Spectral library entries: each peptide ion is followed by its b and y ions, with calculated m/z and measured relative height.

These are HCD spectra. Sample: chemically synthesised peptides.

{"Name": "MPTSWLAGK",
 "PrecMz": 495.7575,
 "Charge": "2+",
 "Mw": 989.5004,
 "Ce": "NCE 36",
 "ions": [[147.1128, 267, "y1"], [204.1343, 524, "y2"], [229.1005, 80, "b2"], [275.1714, 786, "y3"], [330.1482, 82, "b3"], [388.2554, 517, "y4"], [430.2372, 549, "y8²⁺"], [574.3348, 315, "y5"], [661.3668, 717, "y6"], [762.4145, 999, "y7"], [859.4672, 628, "y8"]]}

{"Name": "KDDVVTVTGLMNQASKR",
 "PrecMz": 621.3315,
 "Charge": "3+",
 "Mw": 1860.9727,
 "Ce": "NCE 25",
 "ions": [[175.1190, 102, "y1"], [244.1292, 128, "b2"], [295.1745, 24, "y5²⁺"], [303.2139, 23, "y2"], [329.6740, 19, "b6²⁺"], [352.1959, 99, "y6²⁺"], [359.1561, 146, "b3"], [390.2459, 76, "y3"], [417.7162, 175, "y7²⁺"], [429.7320, 53, "b8²⁺"], [458.2245, 91, "b4"], [461.2831, 175, "y4"], [474.2582, 145, "y8²⁺"], [502.7689, 188, "y9²⁺"], [514.7848, 47, "b10²⁺"], [553.2928, 233, "y10²⁺"], [557.2930, 152, "b5"], [580.3050, 21, "b11²⁺"], [589.3416, 139, "y5"], [602.8270, 104, "y11²⁺"], [637.3265, 31, "b12²⁺"], [653.3508, 343, "y12²⁺"], [658.3406, 123, "b6"], [701.3558, 36, "b13²⁺"], [702.8850, 452, "y13²⁺"], [703.3846, 686, "y6"], [752.4193, 226, "y14²⁺"], [757.4091, 139, "b7"], [809.9327, 395, "y15²⁺"], [834.4250, 273, "y7"], [867.4462, 999, "y16²⁺"], [915.4782, 258, "b9"], [947.5091, 92, "y8"], [1004.5306, 155, "y9"], [1028.5623, 186, "b10"], [1105.5782, 90, "y10"], [1159.6028, 38, "b11"], [1204.6466, 35, "y11"], [1305.6943, 35, "y12"]]}

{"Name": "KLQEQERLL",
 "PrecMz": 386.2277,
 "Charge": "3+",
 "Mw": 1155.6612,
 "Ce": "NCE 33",
 "ions": [[132.1019, 284, "y1"], [185.6261, 36, "b3²⁺"], [242.1863, 413, "b2"], [245.1860, 74, "y2"], [250.1474, 6, "b4²⁺"], [370.2449, 250, "b3"], [401.2871, 419, "y3"], [456.7485, 138, "b7²⁺"], [499.2875, 163, "b4"], [530.3297, 999, "y4"], [627.3461, 11, "b5"], [658.3882, 129, "y5"], [756.3887, 18, "b6"]]}

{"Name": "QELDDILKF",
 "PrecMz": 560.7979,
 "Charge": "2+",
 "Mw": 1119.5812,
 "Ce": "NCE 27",
 "ions": [[166.0863, 445, "y1"], [258.1085, 274, "b2"], [294.1812, 999, "y2"], [371.1925, 75, "b3"], [407.2653, 370, "y3"], [432.2473, 172, "y7²⁺"], [478.2584, 125, "b8²⁺"], [486.2195, 24, "b4"], [520.3494, 214, "y4"], [601.2464, 78, "b5"], [635.3763, 333, "y5"], [714.3304, 114, "b6"], [750.4033, 651, "y6"], [827.4146, 93, "b7"], [863.4873, 532, "y7"], [955.5095, 18, "b8"], [992.5299, 108, "y8"]]}

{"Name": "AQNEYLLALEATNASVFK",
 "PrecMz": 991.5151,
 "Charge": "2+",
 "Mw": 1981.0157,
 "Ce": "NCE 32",
 "ions": [[147.1128, 110, "y1"], [200.1030, 357, "b2"], [294.1812, 281, "y2"], [314.1459, 205, "b3"], [393.2496, 90, "y3"], [443.1885, 294, "b4"], [480.2816, 308, "y4"], [551.3188, 160, "y5"], [606.2518, 143, "b5"], [665.3617, 198, "y6"], [719.3359, 170, "b6"], [766.4094, 295, "y7"], [832.4199, 81, "b7"], [837.4465, 435, "y8"], [903.4570, 149, "b8"], [966.4891, 632, "y9"], [1079.5731, 672, "y10"], [1150.6102, 999, "y11"], [1263.6943, 732, "y12"], [1376.7784, 365, "y13"], [1539.8417, 193, "y14"], [1668.8843, 39, "y15"]]}

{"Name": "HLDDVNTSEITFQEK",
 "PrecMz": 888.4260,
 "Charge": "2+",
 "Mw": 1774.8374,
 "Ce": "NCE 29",
 "ions": [[147.1128, 116, "y1"], [251.1503, 999, "b2"], [276.1554, 148, "y2"], [366.1772, 178, "b3"], [404.2140, 211, "y3"], [481.2041, 304, "b4"], [506.2225, 30, "b9²⁺"], [551.2824, 268, "y4"], [580.2725, 283, "b5"], [613.2884, 125, "b11²⁺"], [652.3301, 406, "y5"], [694.3155, 140, "b6"], [765.4141, 148, "y6"], [795.3632, 115, "b7"], [882.3952, 35, "b8"], [894.4567, 50, "y7"], [981.4888, 173, "y8"], [1011.4378, 276, "b9"], [1082.5364, 105, "y9"], [1124.5219, 240, "b10"], [1196.5793, 343, "y10"], [1225.5696, 89, "b11"], [1295.6478, 174, "y11"], [1372.6379, 90, "b12"], [1410.6747, 124, "y12"], [1500.6965, 53, "b13"], [1525.7017, 516, "y13"], [1638.7858, 45, "y14"]]}

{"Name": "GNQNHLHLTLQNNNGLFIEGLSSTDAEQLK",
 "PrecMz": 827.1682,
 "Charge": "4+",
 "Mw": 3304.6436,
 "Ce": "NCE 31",
 "ions": [[147.1128, 224, "y1"], [552.6047, 237, "b15³⁺"], [588.3351, 236, "y5"], [628.8284, 82, "b11²⁺"], [664.3162, 117, "b6"], [703.3621, 302, "y6"], [804.4098, 374, "y7"], [828.4035, 999, "b15²⁺"], [884.9455, 774, "b16²⁺"], [891.4418, 519, "y8"], [958.4797, 617, "b17²⁺"], [978.4738, 871, "y9"], [1015.5068, 475, "b9"], [1091.5579, 87, "y10"], [1108.0538, 125, "b20²⁺"], [1148.5793, 369, "y11"], [1277.6219, 104, "y12"]]}

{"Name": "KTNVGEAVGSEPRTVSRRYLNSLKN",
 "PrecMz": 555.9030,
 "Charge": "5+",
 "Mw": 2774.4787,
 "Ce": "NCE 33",
 "ions": [[133.0608, 999, "y1"], [230.1499, 85, "b2"], [250.6450, 61, "b5²⁺"], [261.1557, 78, "y2"], [315.1663, 139, "b6²⁺"], [344.1928, 224, "b3"], [350.6848, 18, "b7²⁺"], [374.2398, 16, "y3"], [426.2347, 58, "y7²⁺"], [443.2613, 150, "b4"], [461.2718, 12, "y4"], [500.2827, 159, "b5"], [509.2705, 16, "b15³⁺"], [568.6603, 93, "y14³⁺"], [575.3148, 27, "y5"], [590.3149, 19, "b17³⁺"], [629.3253, 261, "b6"], [640.6852, 40, "y16³⁺"], [642.3486, 32, "b18³⁺"], [659.6923, 672, "y17³⁺"], [692.7151, 353, "y18³⁺"], [700.3624, 214, "b7"], [713.8679, 34, "b14²⁺"], [716.3942, 318, "y19³⁺"], [734.3977, 118, "b20³⁺"], [759.4084, 121, "y20³⁺"], [763.4021, 24, "b15²⁺"], [772.4120, 50, "b21³⁺"], [778.4155, 320, "y21³⁺"], [811.4384, 71, "y22³⁺"], [839.1174, 36, "b23³⁺"]]}

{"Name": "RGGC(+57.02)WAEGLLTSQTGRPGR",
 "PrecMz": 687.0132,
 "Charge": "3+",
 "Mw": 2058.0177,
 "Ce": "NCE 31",
 "ions": [[175.1190, 999, "y1"], [216.0946, 193, "b4²⁺"], [329.1932, 762, "y3"], [437.6849, 311, "b8²⁺"], [480.2545, 327, "y9²⁺"], [494.2269, 278, "b9²⁺"], [536.7965, 169, "y10²⁺"], [550.7689, 193, "b10²⁺"], [617.2613, 187, "b5"], [621.8493, 700, "y12²⁺"], [721.8892, 212, "y14²⁺"], [858.4540, 271, "y8"], [865.9232, 734, "b16²⁺"], [874.3624, 672, "b8"], [894.9442, 178, "y16²⁺"], [923.4548, 248, "y17²⁺"], [942.9603, 245, "b18²⁺"], [951.9656, 524, "y18²⁺"], [987.4465, 849, "b9"], [1100.5305, 376, "b10"]]}

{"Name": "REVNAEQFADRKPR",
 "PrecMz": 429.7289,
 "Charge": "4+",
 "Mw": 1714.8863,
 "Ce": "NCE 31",
 "ions": [[175.1190, 90, "y1"], [186.1274, 6, "y4³⁺"], [250.1348, 38, "b4²⁺"], [272.1717, 52, "y2"], [278.6875, 245, "y4²⁺"], [285.6534, 28, "b5²⁺"], [286.1510, 265, "b2"], [297.1716, 18, "y7³⁺"], [336.2010, 38, "y5²⁺"], [339.8578, 6, "y8³⁺"], [350.1747, 13, "b6²⁺"], [371.7196, 226, "y6²⁺"], [382.8720, 4, "y9³⁺"], [385.2194, 367, "b3"], [400.2667, 32, "y3"], [406.5510, 7, "y10³⁺"], [445.2538, 717, "y7²⁺"], [499.2623, 515, "b4"], [509.2831, 999, "y8²⁺"], [556.3678, 18, "y4"], [570.2994, 382, "b5"], [573.8044, 348, "y9²⁺"], [609.3229, 169, "y10²⁺"], [666.3444, 20, "y11²⁺"], [699.3420, 79, "b6"], [827.4006, 9, "b7"]]}

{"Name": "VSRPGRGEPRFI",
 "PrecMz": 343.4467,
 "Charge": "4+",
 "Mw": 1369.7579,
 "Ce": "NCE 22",
 "ions": [[132.1019, 3, "y1"], [172.1080, 1, "b3²⁺"], [187.1077, 1, "b2"], [266.6657, 1, "y4²⁺"], [279.1703, 1, "y2"], [280.4876, 1, "b8³⁺"], [343.2088, 18, "b3"], [343.5261, 5, "y9³⁺"], [364.8722, 11, "b10³⁺"], [395.5598, 18, "y10³⁺"], [413.8950, 5, "b11³⁺"], [420.2278, 5, "b8²⁺"], [424.5704, 999, "y11³⁺"], [466.2591, 2, "y8²⁺"], [514.7855, 22, "y9²⁺"], [532.3242, 11, "y4"], [718.3882, 1, "y6"]]}

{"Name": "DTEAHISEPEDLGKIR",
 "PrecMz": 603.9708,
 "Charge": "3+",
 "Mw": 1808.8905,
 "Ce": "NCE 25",
 "ions": [[175.1190, 42, "y1"], [217.0819, 145, "b2"], [237.1634, 44, "y4²⁺"], [288.2030, 55, "y2"], [293.7054, 244, "y5²⁺"], [346.1245, 99, "b3"], [351.2189, 208, "y6²⁺"], [416.2980, 42, "y3"], [417.1616, 53, "b4"], [442.1932, 34, "b8²⁺"], [464.2665, 999, "y8²⁺"], [473.3195, 465, "y4"], [490.7196, 73, "b9²⁺"], [528.7878, 44, "y9²⁺"], [554.2205, 194, "b5"], [555.2409, 73, "b10²⁺"], [572.3038, 310, "y10²⁺"], [586.4035, 189, "y5"], [612.7544, 110, "b11²⁺"], [628.8459, 319, "y11²⁺"], [667.3046, 222, "b6"], [669.2964, 35, "b12²⁺"], [697.3754, 432, "y12²⁺"], [701.4304, 290, "y6"], [732.8939, 210, "y13²⁺"], [754.3366, 73, "b7"], [797.4152, 210, "y14²⁺"], [818.3967, 18, "b15²⁺"], [830.4730, 78, "y7"], [883.3792, 429, "b8"], [927.5258, 161, "y8"], [1056.5684, 9, "y9"], [1109.4746, 51, "b10"], [1143.6005, 42, "y10"], [1224.5015, 147, "b11"], [1256.6844, 8, "y11"], [1337.5856, 6, "b12"]]}

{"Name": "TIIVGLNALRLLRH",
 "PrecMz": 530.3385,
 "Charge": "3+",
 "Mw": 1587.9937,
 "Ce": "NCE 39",
 "ions": [[156.0768, 226, "y1"], [215.1390, 830, "b2"], [312.1779, 33, "y2"], [328.2231, 124, "b3"], [347.7272, 6, "y5²⁺"], [404.2692, 10, "y6²⁺"], [425.2619, 27, "y3"], [439.7878, 21, "y7²⁺"], [484.3130, 3, "b5"], [496.8092, 43, "y8²⁺"], [538.3460, 41, "y4"], [553.3513, 49, "y9²⁺"], [581.8620, 626, "y10²⁺"], [597.3970, 7, "b6"], [631.3962, 764, "y11²⁺"], [687.9382, 999, "y12²⁺"], [744.4803, 20, "y13²⁺"], [878.5683, 4, "y7"], [992.6112, 9, "y8"], [1162.7168, 9, "y10"]]}

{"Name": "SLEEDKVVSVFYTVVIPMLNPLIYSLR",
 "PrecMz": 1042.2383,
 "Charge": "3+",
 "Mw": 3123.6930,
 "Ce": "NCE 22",
 "ions": [[201.1234, 30, "b2"], [658.8734, 237, "y11²⁺"], [698.8534, 65, "b12²⁺"], [715.4154, 60, "y12²⁺"], [749.3772, 158, "b13²⁺"], [798.9114, 133, "b14²⁺"], [848.4456, 256, "b15²⁺"], [861.5193, 82, "y7"], [900.4673, 54, "b8"], [904.9877, 66, "b16²⁺"], [975.5622, 90, "y8"], [1020.0735, 49, "y17²⁺"], [1086.5677, 109, "b10"], [1088.6462, 44, "y9"], [1233.6361, 80, "b11"], [1316.7395, 999, "y11"], [1396.6995, 31, "b12"], [1429.8236, 92, "y12"], [1528.8920, 81, "y13"], [1808.9680, 47, "b16"]]}